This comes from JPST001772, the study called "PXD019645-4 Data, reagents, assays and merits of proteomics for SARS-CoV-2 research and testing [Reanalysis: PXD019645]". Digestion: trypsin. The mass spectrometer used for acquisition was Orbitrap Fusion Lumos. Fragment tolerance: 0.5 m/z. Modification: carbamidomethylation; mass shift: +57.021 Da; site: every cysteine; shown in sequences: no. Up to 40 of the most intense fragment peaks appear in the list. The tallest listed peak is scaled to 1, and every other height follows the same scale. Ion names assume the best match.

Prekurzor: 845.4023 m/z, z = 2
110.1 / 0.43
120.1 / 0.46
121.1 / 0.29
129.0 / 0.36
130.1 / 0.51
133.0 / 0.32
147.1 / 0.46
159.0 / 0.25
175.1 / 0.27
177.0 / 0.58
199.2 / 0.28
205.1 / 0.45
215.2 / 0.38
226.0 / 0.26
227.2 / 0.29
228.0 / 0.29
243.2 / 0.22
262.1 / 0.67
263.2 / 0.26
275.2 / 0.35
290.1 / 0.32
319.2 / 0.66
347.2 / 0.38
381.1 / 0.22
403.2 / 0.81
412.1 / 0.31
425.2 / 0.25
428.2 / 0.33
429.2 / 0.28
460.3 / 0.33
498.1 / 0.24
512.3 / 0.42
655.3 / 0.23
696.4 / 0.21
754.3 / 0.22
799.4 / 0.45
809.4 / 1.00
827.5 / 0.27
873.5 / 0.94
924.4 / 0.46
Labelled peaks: 129.0 -> y1-H2O | 147.1 -> y1 | 159.0 -> W immonium | 215.2 -> a2 | 243.2 -> b2 | 275.2 -> y2 | 403.2 -> b3 | 799.4 -> b6-H2O | 873.5 -> y8
Proposed peptide: LECWIDPLSM[Oxidation]GPQK
P(correct): 0.90
Other contenders: n/a
Modifications: oxidation on M10
Molecular formula: C74H116N18O23S2
Mass error: -0.1 ppm
Intensity explained: 27%
Neutral mass: 1688.790 Da
Order not fixed by the main ion series: L1-E2, W4-D6, P7-P12